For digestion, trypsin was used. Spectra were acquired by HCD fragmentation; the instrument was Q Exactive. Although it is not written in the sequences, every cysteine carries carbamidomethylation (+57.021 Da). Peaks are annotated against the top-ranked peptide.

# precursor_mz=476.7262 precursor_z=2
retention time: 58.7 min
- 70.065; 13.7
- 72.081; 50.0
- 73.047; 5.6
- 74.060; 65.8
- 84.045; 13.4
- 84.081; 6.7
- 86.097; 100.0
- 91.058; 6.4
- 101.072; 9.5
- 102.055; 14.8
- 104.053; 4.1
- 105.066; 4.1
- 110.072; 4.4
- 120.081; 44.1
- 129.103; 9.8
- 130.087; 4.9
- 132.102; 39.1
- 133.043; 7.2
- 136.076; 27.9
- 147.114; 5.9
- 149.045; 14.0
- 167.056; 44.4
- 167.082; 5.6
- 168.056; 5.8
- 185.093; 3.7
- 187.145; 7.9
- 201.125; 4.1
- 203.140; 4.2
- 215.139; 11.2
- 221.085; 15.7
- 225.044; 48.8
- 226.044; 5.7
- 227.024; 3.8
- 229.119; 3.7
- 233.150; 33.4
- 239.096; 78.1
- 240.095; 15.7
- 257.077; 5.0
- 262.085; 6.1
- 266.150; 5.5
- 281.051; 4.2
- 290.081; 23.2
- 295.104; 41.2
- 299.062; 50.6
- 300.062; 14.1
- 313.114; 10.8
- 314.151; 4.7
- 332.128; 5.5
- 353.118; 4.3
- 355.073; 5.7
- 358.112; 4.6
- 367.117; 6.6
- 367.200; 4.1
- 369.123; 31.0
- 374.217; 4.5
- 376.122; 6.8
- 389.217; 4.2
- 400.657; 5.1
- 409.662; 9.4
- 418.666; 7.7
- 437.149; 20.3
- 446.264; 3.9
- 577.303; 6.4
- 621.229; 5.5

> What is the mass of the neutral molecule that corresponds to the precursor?
A neutral mass of 951.438 Da follows from (m/z − 1.00728) × 2.

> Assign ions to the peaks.
132.102 -> y1 | 233.150 -> y2 | 290.081 -> b2 | 437.149 -> b3 | 621.229 -> b5 | 215.139 -> y2-H2O | 133.043 -> a1 | 262.085 -> a2 | 70.065 -> immonium P | 72.081 -> immonium V | 74.060 -> immonium T | 84.045 -> immonium E-H2O | 86.097 -> immonium L/I | 102.055 -> immonium E | 120.081 -> immonium F

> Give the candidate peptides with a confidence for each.
CEFPSVTL
ID confidence: high, 95%
Other possibilities: -